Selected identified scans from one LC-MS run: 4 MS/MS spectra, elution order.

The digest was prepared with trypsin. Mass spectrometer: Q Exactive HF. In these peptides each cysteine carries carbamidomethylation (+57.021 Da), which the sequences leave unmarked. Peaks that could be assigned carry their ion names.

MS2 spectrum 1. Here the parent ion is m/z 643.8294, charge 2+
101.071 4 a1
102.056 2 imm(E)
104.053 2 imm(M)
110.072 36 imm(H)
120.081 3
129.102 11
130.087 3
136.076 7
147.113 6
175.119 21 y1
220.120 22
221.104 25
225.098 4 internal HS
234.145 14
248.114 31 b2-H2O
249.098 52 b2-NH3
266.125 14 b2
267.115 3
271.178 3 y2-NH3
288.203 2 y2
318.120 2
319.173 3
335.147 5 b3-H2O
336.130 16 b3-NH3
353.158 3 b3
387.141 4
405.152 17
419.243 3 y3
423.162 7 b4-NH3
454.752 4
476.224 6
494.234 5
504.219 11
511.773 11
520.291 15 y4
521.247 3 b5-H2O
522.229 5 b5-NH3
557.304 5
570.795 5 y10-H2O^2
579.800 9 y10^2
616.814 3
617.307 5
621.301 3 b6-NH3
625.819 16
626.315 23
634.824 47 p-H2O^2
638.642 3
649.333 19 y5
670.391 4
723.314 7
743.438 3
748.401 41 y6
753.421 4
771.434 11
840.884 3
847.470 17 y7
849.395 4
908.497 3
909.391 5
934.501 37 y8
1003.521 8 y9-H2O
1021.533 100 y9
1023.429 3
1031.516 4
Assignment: QHSSVVETMLR
Confidence: 99%
Calculated monoisotopic mass: 1285.6449 Da
Precursor error: -0.5 ppm

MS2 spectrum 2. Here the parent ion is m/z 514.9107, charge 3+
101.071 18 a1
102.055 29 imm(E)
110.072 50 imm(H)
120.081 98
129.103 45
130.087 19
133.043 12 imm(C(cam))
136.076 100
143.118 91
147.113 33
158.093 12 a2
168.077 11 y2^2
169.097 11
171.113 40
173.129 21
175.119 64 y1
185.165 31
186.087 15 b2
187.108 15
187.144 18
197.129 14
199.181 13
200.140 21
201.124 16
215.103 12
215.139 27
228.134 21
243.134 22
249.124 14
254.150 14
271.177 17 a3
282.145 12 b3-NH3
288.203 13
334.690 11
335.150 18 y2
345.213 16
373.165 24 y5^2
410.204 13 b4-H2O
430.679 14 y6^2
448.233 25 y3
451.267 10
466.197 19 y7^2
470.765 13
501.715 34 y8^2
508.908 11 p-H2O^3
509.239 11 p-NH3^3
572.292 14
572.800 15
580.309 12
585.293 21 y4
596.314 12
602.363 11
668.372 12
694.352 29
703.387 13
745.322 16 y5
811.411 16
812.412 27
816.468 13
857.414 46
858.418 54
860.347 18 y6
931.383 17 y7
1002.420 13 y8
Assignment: QGLELAADCHLCR
Confidence: 99%
Calculated monoisotopic mass: 1541.7079 Da
Precursor error: +1.5 ppm

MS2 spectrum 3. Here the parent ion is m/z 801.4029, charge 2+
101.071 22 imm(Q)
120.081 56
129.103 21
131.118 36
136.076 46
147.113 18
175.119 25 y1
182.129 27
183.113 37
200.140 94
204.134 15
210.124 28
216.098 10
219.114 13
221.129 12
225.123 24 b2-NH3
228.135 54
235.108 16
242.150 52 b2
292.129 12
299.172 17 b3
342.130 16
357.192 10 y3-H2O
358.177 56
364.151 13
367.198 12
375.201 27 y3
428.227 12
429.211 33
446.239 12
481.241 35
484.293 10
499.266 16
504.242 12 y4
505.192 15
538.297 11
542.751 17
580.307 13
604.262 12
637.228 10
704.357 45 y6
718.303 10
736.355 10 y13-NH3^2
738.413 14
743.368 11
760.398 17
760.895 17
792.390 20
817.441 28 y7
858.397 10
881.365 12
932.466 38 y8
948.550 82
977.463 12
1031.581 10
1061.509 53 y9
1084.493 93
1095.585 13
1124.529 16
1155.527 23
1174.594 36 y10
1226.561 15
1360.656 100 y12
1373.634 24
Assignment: LQGELEDISIEAER
Confidence: 99%
Calculated monoisotopic mass: 1600.7944 Da
Precursor error: -2.0 ppm

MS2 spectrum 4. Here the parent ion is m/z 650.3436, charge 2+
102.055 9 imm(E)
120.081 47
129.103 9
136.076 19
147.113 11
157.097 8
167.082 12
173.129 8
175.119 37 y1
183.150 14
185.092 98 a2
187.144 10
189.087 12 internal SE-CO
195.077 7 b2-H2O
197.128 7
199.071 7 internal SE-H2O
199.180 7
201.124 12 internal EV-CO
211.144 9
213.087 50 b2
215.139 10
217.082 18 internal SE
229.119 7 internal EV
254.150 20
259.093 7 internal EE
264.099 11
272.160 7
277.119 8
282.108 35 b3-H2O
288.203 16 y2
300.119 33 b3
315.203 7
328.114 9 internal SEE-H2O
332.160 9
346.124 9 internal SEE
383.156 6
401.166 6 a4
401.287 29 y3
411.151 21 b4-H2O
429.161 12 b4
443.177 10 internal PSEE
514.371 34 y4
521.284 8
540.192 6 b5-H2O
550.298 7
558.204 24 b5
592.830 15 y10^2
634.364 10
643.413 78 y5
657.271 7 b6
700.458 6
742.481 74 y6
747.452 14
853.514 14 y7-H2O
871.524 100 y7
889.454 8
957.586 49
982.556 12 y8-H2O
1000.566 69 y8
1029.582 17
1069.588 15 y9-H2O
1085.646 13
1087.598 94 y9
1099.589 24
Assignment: DPSEEVEILLR
Confidence: 99%
Calculated monoisotopic mass: 1298.6718 Da
Precursor error: +0.7 ppm